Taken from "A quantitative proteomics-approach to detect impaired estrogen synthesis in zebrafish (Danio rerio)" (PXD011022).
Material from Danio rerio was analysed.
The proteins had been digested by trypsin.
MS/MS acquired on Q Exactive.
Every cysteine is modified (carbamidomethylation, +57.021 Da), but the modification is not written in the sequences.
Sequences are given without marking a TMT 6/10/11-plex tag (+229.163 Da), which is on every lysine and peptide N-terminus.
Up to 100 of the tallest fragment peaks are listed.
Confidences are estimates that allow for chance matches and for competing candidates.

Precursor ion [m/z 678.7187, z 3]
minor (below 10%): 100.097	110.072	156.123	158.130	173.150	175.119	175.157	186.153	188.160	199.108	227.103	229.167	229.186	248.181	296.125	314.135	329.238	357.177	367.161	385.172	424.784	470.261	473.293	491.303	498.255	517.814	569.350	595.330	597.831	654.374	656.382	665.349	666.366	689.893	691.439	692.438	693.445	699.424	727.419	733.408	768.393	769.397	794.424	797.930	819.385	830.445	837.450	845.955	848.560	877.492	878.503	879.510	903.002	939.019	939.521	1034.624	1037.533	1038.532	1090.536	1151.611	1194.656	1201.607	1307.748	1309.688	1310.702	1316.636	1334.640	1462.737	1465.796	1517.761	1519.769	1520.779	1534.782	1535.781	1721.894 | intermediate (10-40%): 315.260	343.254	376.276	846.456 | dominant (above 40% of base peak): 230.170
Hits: {"IPESAICGEKDK": "near certain"}
Mods: only the fixed ones
Calculated monoisotopic mass: 2033.1436 Da
Mass error: -4.6 ppm
Share of listed intensity explained: 69%
Bonds covered: 10 of 11
Protein: Serotransferrin (tfa, B8JL43)
Protein's organism: Danio rerio
Order taken from the database: G8-E9
Labelled peaks: intact tag = 230.170; int PES-H2O = 296.125; int PES = 314.135; a1 = 315.260; b1 = 343.254; y1 = 376.276; int PESA = 385.172; y3++ = 424.784; y2-H2O = 473.293; y2 = 491.303; int PESAI = 498.255; y5++ = 517.814; b3 = 569.350; y6++ = 597.831; y7++ = 654.374; b4 = 656.382; y8++ = 689.893; a5 = 699.424; b5 = 727.419; y9++ = 733.408; y10++ = 797.930; y11-H2O++ = 837.450; y11++ = 846.456; y3 = 848.560; y5 = 1034.624; y6 = 1194.656; y7 = 1307.748